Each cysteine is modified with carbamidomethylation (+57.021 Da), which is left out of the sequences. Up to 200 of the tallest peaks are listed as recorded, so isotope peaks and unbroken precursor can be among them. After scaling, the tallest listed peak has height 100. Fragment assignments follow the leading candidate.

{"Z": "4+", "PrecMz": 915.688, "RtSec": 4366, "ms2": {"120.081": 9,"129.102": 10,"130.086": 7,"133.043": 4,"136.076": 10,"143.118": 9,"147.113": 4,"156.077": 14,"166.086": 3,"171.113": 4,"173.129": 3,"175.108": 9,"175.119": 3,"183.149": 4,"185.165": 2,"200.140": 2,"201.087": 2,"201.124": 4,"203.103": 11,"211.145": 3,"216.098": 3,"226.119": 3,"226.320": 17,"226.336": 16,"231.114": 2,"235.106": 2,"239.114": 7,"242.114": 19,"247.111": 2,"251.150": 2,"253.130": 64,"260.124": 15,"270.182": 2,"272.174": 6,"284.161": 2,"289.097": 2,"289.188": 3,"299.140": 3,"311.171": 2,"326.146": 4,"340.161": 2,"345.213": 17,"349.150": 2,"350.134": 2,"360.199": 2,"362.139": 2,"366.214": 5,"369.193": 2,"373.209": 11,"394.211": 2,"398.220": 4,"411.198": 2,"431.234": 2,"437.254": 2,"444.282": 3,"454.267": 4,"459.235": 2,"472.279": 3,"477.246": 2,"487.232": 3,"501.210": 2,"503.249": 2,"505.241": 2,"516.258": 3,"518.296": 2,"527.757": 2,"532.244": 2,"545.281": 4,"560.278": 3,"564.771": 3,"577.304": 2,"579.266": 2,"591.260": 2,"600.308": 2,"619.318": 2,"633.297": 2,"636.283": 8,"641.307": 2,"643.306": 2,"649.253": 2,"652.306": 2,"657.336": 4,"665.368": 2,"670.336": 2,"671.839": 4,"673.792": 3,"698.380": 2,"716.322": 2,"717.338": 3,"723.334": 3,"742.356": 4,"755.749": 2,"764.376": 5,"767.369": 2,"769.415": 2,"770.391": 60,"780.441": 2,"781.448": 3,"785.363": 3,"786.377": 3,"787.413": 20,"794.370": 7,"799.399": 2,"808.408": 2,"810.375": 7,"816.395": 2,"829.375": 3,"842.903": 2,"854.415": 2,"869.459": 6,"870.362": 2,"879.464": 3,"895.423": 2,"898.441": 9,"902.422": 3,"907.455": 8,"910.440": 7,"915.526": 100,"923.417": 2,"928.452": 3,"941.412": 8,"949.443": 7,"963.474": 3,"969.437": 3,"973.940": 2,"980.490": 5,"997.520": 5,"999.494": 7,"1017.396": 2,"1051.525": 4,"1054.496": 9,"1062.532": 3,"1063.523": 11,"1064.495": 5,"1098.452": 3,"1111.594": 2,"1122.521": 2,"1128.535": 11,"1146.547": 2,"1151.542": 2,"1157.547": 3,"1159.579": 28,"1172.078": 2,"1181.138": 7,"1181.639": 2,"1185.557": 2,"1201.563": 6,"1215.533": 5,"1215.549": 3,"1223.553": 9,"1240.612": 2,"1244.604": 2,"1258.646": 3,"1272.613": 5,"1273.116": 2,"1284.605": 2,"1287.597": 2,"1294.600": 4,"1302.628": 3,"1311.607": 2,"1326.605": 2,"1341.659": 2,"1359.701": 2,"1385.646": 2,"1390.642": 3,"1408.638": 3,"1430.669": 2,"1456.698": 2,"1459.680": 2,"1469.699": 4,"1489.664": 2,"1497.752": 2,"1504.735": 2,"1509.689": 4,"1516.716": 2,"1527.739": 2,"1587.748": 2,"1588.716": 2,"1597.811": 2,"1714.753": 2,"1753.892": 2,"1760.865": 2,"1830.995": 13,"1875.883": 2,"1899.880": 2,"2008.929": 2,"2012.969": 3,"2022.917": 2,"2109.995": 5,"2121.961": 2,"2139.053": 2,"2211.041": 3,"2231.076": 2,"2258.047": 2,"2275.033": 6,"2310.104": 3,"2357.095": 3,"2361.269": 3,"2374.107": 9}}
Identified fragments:
175.119 → y1 +R
360.199 → y3 +AN
431.234 → y4 +A
545.281 → y5 +N
770.391 → y7 +PQ
869.459 → y8 +V
997.520 → y9 +Q
1157.547 → y10 +C
1430.669 → y12 +CL
1504.735 → y27++
239.114 → b2 +TH
326.146 → b3 +S
652.306 → b6 +PQT
810.375 → b8 +SA
941.412 → b9 +M
1054.496 → b10 +L
527.757 → b10++
1201.563 → b11 +F
1516.716 → b14 +TVD
980.490 → y9-NH3
2012.969 → y18-NH3
1063.523 → y19-H2O++
1284.605 → b12-H2O
242.114 → int(TSA-H2O)
260.124 → int(TSA)
340.161 → int(PQN)
411.198 → int(PQNA)
120.081 → Imm-F
133.043 → Imm-C(cam)
Best hit: THSPQTSAMLFTVDNEAGKITCLCQVPQNAANR [0.90]
Elemental formula: C152H247N47O52S3 | Calculated mass: 3658.7290 Da | Share of listed intensity explained: 20% | From protein: Alanine--tRNA ligase, cytoplasmic (Aars1, P50475) | Protein positions: 880-912 | Taxon: Rattus norvegicus | Order not shown by the fragments: T1-H2, P4-T6, S7-A8, T12-D14, N15-T21, C22-L23, P27-Q28, A31-N32

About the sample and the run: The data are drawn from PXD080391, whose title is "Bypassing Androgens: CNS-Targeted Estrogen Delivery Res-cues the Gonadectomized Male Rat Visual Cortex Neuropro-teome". The sample originates from Rattus norvegicus. Recorded for this sample: strain: Brown Norway; material: visual cortex; treatment: orchiectomy. Enzymatic digestion was performed using trypsin. What were the spectra measured on? Orbitrap Exploris 480.